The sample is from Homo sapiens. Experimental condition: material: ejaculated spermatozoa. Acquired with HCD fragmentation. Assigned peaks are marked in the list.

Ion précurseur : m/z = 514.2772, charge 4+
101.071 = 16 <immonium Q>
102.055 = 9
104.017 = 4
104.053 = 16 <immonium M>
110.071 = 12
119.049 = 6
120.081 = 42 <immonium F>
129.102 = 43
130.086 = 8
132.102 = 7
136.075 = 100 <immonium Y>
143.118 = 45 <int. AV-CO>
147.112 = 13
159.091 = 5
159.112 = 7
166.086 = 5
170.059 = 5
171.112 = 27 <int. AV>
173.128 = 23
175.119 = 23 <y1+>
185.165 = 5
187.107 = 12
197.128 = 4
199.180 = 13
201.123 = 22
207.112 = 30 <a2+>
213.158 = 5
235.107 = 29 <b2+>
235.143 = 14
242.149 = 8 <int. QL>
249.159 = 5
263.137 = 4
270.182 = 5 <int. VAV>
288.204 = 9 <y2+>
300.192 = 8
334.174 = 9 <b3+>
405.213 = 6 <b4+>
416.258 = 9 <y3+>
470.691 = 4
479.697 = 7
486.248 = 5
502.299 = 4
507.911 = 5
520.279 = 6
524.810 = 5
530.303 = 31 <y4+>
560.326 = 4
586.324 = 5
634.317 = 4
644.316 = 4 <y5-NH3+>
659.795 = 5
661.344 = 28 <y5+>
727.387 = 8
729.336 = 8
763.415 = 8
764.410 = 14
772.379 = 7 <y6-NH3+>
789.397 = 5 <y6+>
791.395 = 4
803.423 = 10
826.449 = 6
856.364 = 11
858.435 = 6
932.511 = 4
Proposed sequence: YAVAVVKKDSGFQMNQLR
Confidence: very high
Mods: none
Elemental formula: C91H148N26O26S
Monoisotopic mass: 2053.0779 Da
Bond coverage: 9 of 17
Species: Homo sapiens
Precursor neutral mass: 2053.080 Da